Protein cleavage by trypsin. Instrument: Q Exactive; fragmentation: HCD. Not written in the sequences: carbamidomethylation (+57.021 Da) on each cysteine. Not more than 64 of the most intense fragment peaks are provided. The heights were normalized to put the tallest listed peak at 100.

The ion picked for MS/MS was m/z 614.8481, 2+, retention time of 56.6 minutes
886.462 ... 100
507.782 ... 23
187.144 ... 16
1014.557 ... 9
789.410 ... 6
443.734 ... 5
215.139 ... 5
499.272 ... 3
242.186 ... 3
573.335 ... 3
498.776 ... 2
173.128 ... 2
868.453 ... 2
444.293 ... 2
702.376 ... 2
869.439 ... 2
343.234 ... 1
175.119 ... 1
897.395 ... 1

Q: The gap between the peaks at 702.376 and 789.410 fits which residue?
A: For a gap of 87.034, the match is serine (S), with residue mass 87.032.

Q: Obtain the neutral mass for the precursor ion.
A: 1227.682 Da, from (m/z − 1.00728) × 2.

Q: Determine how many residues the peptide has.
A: 11 residues in total.

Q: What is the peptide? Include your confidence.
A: {"TLKPSEELVGR": "99%"}

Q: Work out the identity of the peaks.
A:
- y8, 886.462
- y9++, 507.782
- a2, 187.144
- y9, 1014.557
- y7, 789.410
- y8++, 443.734
- b2, 215.139
- y9-NH3++, 499.272
- int. LK, 242.186
- y5, 573.335
- y9-H2O++, 498.776
- y8-H2O, 868.453
- y4, 444.293
- y6, 702.376
- y8-NH3, 869.439
- b3, 343.234
- y1, 175.119

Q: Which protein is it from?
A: Alkyl hydroperoxide reductase C (ahpC1, O66779), residues 194 to 204.